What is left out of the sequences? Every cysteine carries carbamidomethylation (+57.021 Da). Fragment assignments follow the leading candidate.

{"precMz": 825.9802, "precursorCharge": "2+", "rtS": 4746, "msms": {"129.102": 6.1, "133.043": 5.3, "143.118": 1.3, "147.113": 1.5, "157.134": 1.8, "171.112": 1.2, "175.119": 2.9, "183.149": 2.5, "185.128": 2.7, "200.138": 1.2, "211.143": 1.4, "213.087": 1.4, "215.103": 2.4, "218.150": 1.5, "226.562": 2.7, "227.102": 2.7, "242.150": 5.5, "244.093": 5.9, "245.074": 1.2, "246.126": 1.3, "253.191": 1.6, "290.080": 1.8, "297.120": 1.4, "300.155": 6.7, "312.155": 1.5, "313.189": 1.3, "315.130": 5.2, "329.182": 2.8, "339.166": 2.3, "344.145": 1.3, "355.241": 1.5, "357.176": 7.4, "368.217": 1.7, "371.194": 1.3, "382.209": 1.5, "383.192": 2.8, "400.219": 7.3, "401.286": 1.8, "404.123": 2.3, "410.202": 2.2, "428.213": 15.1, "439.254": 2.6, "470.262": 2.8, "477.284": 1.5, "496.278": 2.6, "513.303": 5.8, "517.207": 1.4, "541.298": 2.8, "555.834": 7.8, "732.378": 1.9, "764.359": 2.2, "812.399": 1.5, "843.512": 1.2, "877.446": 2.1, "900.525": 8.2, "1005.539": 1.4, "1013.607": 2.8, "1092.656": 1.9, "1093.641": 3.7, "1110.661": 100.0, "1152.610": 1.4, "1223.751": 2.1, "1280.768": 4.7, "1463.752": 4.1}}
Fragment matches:
143.118 int(GI-CO)
157.134 a2
171.112 int(GI)
175.119 y1
183.149 int(IP-CO)
185.128 b2
211.143 int(IP)
242.150 int(AGI)
244.093 int(DAG)
300.155 b3
315.130 int(ADAG)
329.182 int(QTV)
357.176 int(DAGI)
371.194 b4
382.209 int(PLGN)
400.219 a5
401.286 y3
410.202 b5-H2O
428.213 b5
513.303 a6
541.298 b6
555.834 y10²⁺
843.512 y7
900.525 y8
1013.607 y9
1092.656 y10-H2O
1093.641 y10-NH3
1110.661 y10
1223.751 y11
1280.768 y12
Proposed peptide: LADAGIPLGNQTVLLR (0.99)
Modifications: none | Explained intensity: 75% | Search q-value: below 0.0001 | Protein's organism: Fervidobacterium pennivorans | Termini: one end was not made by the enzyme

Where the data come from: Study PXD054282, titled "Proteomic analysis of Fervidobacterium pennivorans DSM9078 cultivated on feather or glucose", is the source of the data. The sample originates from Fervidobacterium pennivorans DSM 9078. Sample conditions: strain: DSM 9078; genome: CP003260. Digestion of the proteins employed trypsin. Instrument | Orbitrap Exploris 480.